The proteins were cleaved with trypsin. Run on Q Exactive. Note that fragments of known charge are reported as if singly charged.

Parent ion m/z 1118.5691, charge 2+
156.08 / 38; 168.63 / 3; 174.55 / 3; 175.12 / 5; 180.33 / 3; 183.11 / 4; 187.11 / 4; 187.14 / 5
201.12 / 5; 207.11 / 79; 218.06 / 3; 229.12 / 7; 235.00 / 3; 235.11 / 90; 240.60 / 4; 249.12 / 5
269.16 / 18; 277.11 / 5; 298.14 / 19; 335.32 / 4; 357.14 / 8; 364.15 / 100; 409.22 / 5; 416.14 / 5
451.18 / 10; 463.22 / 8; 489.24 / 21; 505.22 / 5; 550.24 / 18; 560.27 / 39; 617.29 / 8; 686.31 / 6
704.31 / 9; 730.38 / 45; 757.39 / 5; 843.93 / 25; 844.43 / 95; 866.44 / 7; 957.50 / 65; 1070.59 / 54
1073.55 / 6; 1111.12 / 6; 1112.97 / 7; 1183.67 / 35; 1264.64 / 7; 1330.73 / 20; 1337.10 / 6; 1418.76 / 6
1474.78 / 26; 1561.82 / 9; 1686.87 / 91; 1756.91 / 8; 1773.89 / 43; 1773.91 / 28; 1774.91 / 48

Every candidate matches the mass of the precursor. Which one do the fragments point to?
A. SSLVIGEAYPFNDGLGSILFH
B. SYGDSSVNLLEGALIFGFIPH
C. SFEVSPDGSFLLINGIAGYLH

Answer: C
Matched ions (b and y): 1 for A, 1 for B and 18 for C.

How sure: almost certain
Identified fragments:
156.08	y1
187.11	int VS
201.12	int EV-CO
207.11	a2
229.12	int EV
235.11	b2
249.12	int FE-CO
269.16	y2
277.11	int FE
357.14	int SPDG
364.15	b3
463.22	b4
489.24	y4
550.24	b5
560.27	y5
617.29	int PDGSFL
730.38	y7
843.93	y16^2
844.43	y8
957.50	y9
1070.59	y10
1183.67	y11
1330.73	y12
1474.78	y14
1686.87	y16
1756.91	y17-NH3
1773.91	y17
1774.91	y17 isotope